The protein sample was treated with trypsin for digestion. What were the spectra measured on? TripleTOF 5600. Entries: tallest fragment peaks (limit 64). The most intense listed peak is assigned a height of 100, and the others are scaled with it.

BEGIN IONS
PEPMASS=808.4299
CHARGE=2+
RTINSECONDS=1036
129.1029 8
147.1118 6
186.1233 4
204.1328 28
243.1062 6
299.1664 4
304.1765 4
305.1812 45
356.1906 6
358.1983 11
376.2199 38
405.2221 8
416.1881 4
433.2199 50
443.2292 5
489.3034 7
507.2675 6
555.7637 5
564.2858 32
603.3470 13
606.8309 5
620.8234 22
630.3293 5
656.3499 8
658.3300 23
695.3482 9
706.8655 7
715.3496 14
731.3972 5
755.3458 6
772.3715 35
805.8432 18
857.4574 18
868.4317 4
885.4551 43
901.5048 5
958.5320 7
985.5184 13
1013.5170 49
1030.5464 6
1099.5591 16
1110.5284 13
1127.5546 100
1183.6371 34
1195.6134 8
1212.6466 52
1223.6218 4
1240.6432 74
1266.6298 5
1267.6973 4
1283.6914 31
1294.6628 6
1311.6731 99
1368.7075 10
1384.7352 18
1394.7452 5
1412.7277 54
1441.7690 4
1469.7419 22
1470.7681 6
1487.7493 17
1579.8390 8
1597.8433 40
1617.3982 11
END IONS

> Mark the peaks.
{"y1": 147.1118, "y2": 204.1328, "y3": 305.1812, "y4": 376.2199, "y5": 489.3034, "y6": 603.3470, "y7": 731.3972, "y9": 901.5048, "y10": 958.5320, "y12": 1183.6371, "b2": 304.1765, "b3": 433.2199, "b5": 658.3300, "b6": 715.3496, "b7": 772.3715, "b8": 885.4551, "b8(2+)": 443.2292, "b9": 1013.5170, "b9(2+)": 507.2675, "b10": 1127.5546, "b10(2+)": 564.2858, "b11": 1240.6432, "b11(2+)": 620.8234, "b12": 1311.6731, "b12(2+)": 656.3499, "b13": 1412.7277, "b13(2+)": 706.8655, "b14": 1469.7419, "y1-H2O": 129.1029, "y2-H2O": 186.1233, "b3-NH3": 416.1881, "b7-NH3": 755.3458, "b8-NH3": 868.4317, "b10-NH3": 1110.5284, "b10-NH3(2+)": 555.7637, "b11-NH3": 1223.6218, "b12-NH3": 1294.6628, "a3": 405.2221, "a8": 857.4574, "a9": 985.5184, "a10": 1099.5591, "a11": 1212.6466, "a13": 1384.7352, "internal QN": 243.1062, "internal LQN": 356.1906}

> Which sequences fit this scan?
1. RFEPQGGLQNIATGK [99%]